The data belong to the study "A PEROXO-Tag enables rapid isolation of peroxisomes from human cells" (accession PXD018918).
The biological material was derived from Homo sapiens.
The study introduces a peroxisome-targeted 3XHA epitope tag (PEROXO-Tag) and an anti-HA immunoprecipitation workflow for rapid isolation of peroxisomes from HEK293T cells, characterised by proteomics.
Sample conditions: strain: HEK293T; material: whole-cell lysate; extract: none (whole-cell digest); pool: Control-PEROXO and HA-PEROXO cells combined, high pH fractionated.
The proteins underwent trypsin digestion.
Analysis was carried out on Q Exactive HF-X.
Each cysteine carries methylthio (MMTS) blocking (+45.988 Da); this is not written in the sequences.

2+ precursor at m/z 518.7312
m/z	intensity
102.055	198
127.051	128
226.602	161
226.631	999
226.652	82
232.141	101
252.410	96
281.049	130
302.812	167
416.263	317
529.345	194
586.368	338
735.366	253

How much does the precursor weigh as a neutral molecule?
The neutral mass is 1035.448 Da, from (m/z − 1.00728) × 2.

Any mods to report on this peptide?
Modifications to report: none.

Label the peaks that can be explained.
- E immonium, 102.055
- y2, 232.141
- y4, 416.263
- y5, 529.345
- y6, 586.368
- y7, 735.366

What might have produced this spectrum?
GDECGLALGR, 99%

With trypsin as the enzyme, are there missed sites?
No, none.